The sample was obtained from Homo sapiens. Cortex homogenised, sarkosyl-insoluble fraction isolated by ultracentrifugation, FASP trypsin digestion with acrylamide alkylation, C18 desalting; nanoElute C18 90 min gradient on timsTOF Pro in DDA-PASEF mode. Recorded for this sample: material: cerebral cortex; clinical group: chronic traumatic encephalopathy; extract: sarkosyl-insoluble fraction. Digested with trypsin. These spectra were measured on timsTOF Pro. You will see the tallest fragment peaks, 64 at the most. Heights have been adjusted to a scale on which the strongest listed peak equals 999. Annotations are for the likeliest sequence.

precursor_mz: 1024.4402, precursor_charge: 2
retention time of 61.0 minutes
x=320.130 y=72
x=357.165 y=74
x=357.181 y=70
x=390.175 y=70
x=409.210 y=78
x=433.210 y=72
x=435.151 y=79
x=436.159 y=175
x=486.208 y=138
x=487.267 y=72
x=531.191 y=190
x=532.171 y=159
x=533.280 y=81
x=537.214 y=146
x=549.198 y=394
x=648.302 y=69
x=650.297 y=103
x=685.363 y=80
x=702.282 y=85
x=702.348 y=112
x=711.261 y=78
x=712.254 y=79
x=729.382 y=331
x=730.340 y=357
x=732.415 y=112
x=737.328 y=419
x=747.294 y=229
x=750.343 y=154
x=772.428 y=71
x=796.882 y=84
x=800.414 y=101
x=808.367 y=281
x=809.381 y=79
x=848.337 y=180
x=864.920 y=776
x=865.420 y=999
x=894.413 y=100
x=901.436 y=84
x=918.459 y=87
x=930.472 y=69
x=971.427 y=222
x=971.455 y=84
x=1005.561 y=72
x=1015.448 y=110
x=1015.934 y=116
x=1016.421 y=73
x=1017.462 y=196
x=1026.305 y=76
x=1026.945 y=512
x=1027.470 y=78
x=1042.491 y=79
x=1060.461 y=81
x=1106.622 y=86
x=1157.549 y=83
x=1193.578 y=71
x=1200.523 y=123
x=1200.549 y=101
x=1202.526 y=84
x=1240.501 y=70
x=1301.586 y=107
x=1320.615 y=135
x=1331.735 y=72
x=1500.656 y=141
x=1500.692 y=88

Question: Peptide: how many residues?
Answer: It has 18 residues.

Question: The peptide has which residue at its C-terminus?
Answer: F (phenylalanine).

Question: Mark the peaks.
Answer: y3 at 390.175; y4 at 537.214; y5 at 650.297; y6 at 737.328; y7 at 808.367; y8 at 971.427; y10 at 1200.523; y11 at 1301.586; y13++ at 750.343; b3 at 320.130; b4 at 435.151; b5 at 549.198; b7 at 747.294; b8 at 848.337; b11 at 1240.501; b5-H2O at 531.191; b5-NH3 at 532.171; prec-H2O++ at 1015.448; prec-NH3++ at 1015.934

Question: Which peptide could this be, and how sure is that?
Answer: STMDNPTTTQYASLM(+15.99)HSF (confidence 0.99)

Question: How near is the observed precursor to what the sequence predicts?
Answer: The deviation from the calculated m/z of 1024.4404 is -0.2 ppm.

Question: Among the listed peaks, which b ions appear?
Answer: b3, b4, b5, b7, b8 and b11.